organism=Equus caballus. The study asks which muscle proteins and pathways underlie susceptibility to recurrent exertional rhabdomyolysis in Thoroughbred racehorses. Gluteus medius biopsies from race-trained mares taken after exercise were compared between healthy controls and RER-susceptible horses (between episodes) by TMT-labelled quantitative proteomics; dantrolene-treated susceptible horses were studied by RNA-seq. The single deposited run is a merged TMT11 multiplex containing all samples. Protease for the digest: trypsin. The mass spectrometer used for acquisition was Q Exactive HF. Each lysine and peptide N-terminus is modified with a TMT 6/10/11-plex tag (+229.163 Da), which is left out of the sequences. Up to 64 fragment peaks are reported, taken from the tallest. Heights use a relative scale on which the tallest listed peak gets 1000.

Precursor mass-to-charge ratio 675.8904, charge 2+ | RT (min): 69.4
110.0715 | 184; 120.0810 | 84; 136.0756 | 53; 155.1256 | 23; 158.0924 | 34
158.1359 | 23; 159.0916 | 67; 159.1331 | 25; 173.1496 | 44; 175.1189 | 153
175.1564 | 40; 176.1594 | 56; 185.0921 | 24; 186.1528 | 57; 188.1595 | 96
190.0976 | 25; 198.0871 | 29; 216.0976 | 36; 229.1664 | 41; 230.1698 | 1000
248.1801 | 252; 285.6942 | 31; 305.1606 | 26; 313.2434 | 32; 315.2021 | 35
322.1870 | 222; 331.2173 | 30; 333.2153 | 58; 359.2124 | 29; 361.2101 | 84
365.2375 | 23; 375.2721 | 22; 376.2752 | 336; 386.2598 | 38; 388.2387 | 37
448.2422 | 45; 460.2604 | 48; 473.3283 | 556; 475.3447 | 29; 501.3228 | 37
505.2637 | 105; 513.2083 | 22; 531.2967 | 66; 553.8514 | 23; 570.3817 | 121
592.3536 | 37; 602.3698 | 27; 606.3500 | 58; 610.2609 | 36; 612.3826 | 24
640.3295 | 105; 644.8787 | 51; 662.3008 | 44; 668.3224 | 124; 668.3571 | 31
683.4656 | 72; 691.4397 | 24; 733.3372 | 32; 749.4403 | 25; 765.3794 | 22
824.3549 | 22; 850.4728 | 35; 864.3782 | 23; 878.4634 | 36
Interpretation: MSGYPLPK
Confidence: 0.99
Elemental formula: C57[13C]8H105N11[15N]2O15S
Monoisotopic mass: 1349.7783 Da
Error: -8.9 ppm
Intensity explained: 50%
Backbone bonds with an ion: 7 of 7
Observed mass: 1349.766 Da
Stretches of unproven order: none
Matched peaks: {"immonium Y": 136.08, "tag ion": 230.17, "a1+": 333.22, "b1+": 361.21, "y1+": 376.28, "b2+": 448.24, "y2+": 473.33, "b3+": 505.26, "a4+": 640.33, "b4+": 668.32, "y4+": 683.47, "b5+": 765.38, "a6+": 850.47, "b6+": 878.46}